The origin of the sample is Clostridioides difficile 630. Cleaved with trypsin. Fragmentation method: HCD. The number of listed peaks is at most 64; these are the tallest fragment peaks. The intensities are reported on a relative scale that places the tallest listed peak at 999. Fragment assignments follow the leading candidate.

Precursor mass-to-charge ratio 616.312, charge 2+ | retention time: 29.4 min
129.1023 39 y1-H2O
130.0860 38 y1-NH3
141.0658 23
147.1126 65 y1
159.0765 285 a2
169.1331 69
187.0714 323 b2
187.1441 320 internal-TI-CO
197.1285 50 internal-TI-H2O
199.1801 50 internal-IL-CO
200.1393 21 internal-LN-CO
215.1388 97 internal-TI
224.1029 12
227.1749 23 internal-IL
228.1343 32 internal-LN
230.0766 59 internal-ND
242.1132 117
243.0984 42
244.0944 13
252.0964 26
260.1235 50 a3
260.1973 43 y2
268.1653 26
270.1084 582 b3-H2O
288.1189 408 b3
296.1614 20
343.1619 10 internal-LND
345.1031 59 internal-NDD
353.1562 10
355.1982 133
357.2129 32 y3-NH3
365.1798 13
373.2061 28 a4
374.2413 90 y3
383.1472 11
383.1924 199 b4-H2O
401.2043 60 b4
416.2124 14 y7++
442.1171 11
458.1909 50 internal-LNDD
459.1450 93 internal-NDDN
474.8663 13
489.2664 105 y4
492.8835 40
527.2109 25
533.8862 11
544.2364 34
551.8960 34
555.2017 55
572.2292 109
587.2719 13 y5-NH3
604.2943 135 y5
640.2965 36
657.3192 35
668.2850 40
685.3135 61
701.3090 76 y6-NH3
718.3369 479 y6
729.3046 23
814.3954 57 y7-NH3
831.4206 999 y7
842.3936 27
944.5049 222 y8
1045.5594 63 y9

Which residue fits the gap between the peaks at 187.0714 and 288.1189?
The distance between the peaks is 101.0475, which fits the residue mass of threonine (T), 101.0477.

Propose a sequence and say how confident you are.
  DATILNDDNIK, 99%

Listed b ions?
b2, b3 and b4.

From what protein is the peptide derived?
PTS system, glucose-like IIBC component (CD630_30890, Q184S5), residues 422 to 432.

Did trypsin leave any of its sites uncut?
Zero missed sites.

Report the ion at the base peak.
The m/z 831.4206 peak is y7, meaning the last 7 residues (LNDDNIK), charge 1+.